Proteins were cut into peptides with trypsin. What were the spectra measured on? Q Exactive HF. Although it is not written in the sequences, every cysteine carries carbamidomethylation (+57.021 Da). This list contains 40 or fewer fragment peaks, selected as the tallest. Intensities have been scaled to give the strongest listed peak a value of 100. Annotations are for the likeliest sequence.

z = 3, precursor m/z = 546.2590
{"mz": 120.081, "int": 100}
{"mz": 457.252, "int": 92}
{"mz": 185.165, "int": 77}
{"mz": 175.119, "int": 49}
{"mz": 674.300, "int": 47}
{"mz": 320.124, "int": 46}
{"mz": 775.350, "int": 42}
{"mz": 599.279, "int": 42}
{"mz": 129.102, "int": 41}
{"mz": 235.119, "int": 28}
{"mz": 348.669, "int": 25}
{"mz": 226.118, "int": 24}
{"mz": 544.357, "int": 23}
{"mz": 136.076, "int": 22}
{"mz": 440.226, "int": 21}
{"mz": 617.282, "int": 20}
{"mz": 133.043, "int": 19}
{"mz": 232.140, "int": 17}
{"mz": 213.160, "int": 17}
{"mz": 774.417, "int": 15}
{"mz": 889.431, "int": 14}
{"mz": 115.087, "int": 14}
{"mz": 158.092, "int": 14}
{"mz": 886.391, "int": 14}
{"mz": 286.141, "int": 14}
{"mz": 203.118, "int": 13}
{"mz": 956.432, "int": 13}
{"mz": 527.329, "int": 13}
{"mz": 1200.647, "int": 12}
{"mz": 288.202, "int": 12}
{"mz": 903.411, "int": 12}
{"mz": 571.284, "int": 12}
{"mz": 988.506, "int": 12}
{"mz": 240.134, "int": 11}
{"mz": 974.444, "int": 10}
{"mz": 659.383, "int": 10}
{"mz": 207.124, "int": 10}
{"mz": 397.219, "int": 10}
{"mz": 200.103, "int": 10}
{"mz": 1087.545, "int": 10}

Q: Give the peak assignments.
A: 120.081 [imm(F)], 133.043 [imm(C(cam))], 158.092 [y1-NH3], 175.119 [y1], 185.165 [a2], 200.103 [int(AQ)], 213.160 [b2], 226.118 [int(PQ)], 232.140 [y2], 286.141 [int(IDG)], 320.124 [int(DGF)], 440.226 [y4-NH3], 457.252 [y4], 617.282 [y5], 674.300 [y6], 775.350 [y7], 886.391 [y8-NH3], 903.411 [y8], 956.432 [y9-H2O], 974.444 [y9]

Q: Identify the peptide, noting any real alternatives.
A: VIDGFMAQTGCPQGR
P(correct): 0.99

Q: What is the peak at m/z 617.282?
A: The peak at m/z 617.282 is the ion y5, which here means the last 5 residues (CPQGR), charge 1+.

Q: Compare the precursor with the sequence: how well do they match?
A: Theoretical m/z 546.2572; mass error +3.3 ppm.